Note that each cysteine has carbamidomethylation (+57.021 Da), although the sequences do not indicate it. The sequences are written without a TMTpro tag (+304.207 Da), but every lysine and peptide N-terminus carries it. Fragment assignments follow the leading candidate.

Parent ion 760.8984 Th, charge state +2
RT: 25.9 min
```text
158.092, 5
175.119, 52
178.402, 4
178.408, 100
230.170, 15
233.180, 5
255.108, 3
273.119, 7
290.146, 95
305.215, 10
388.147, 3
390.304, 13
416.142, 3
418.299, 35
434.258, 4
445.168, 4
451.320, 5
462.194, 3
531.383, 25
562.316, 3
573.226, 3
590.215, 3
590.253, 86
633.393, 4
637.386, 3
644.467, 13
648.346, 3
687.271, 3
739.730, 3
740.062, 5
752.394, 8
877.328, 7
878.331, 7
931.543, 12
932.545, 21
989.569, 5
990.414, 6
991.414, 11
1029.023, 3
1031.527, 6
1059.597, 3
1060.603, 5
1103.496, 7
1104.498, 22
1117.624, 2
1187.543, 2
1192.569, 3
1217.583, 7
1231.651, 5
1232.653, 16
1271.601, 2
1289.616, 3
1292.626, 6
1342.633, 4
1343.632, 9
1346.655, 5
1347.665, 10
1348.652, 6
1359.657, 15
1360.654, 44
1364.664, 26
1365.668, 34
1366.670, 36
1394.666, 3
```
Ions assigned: {"y1": 175.119, "y2": 290.146, "y4": 462.194, "y6": 590.253, "y9": 877.328, "y10": 990.414, "y11": 1103.496, "b1": 418.299, "b2": 531.383, "b3": 644.467, "b6": 931.543, "b8": 1059.597, "b10": 1231.651, "y1-NH3": 158.092, "y2-NH3": 273.119, "y3-NH3": 388.147, "y4-NH3": 445.168, "y6-NH3": 573.226, "y7-H2O": 687.271, "a1": 390.304, "tag ion": 305.215, "y9 M+1": 878.331}
Likeliest peptide: LLIDGDGAGDDR
Conf.: 0.99
Also possible: nothing close
Mods: only the fixed ones; Chemical formula: C57[13C]7H106N16[15N]2O24; Monoisotopic mass: 1519.7803 Da; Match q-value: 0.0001; Precursor neutral mass: 1519.782 Da; Order not shown by the fragments: D4-D6, G7-A8, G9-D10

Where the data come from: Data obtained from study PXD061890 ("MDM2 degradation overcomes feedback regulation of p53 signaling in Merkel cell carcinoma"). Species sampled: Homo sapiens. Proteolytic enzyme: trypsin. Instrument and fragmentation method: Orbitrap Fusion Lumos, HCD.